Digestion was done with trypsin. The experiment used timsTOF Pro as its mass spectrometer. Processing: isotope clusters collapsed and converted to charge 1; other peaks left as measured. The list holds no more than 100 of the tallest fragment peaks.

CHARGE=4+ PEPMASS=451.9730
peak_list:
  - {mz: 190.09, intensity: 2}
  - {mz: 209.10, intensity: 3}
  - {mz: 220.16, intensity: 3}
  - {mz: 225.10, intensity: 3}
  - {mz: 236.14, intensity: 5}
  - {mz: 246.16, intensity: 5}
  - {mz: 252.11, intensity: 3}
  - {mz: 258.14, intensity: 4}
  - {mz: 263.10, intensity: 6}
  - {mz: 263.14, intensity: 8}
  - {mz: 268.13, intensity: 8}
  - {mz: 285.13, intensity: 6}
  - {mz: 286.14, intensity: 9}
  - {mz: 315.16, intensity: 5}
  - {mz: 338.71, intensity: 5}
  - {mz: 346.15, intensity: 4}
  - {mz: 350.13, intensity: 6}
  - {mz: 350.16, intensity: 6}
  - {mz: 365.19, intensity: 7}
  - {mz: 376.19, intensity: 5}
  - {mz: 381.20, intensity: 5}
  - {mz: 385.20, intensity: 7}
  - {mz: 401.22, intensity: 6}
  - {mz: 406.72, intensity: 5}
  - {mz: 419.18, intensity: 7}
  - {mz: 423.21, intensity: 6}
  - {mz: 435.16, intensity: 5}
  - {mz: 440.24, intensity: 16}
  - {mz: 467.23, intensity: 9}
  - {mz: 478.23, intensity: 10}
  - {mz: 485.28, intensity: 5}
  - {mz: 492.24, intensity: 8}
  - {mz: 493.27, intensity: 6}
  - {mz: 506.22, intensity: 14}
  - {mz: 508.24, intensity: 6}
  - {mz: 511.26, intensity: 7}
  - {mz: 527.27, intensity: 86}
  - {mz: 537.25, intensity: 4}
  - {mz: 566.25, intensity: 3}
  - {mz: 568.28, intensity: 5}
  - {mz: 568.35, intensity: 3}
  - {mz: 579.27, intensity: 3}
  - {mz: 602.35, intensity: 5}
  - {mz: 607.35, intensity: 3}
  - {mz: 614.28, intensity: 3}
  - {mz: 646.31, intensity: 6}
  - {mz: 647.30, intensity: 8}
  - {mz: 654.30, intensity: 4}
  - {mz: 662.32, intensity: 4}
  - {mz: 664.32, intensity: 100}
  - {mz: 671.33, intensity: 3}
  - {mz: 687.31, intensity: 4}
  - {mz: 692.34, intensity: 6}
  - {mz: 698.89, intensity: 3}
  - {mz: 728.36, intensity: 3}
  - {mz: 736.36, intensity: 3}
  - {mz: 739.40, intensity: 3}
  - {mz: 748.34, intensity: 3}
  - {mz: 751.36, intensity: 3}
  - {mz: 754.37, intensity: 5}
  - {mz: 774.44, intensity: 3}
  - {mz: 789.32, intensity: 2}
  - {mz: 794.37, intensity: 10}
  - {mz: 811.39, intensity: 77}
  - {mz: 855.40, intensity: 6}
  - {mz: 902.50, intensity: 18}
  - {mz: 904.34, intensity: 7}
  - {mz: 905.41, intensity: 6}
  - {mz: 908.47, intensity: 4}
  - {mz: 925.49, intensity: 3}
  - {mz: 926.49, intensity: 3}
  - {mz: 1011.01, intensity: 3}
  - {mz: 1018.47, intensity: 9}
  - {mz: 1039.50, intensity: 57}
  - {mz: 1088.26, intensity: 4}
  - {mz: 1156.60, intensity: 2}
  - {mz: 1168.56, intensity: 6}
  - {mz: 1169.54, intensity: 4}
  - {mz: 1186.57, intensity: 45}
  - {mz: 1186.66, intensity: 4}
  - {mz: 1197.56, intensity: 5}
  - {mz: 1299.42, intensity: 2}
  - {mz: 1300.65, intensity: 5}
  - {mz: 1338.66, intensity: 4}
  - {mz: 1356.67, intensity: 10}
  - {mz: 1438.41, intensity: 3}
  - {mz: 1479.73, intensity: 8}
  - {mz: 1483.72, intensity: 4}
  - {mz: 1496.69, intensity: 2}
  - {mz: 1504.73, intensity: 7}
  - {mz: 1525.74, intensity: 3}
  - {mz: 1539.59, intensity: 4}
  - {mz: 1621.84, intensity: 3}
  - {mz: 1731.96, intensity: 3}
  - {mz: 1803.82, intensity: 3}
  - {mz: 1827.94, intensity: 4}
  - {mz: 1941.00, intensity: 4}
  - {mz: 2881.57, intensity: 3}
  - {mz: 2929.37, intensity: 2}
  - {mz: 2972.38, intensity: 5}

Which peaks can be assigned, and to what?
mz,ion
209.10,internal-HA
225.10,internal-HS
246.16,y2
263.10,internal-FD
263.14,b2
285.13,internal-FH
286.14,internal-DGI
350.13,internal-YAD
376.19,internal-IFD
419.18,internal-HSGH
423.21,y4-NH3
440.24,y4
478.23,a5
506.22,b5
527.27,y5
646.31,y6-H2O
647.30,y6-NH3
664.32,y6
736.36,y13++
794.37,y7-NH3
811.39,y7
1039.50,y9
1168.56,y10-H2O
1169.54,y10-NH3
1186.57,y10
1338.66,y12-H2O
1356.67,y12

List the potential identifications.
VYADGIFDLFHSGHAR
Est. probability: 99%
Runners-up: none in contention

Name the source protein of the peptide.
Choline-phosphate cytidylyltransferase A (Pcyt1a, P49586), residues 79 to 94; number of other genes with the same peptide: 1.

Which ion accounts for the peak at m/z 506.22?
m/z: 506.22 | Ion: b5 | Description: the first 5 residues (VYADG), charge 1+

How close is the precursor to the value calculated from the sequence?
The error is -3.5 ppm relative to the theoretical m/z of 451.9746.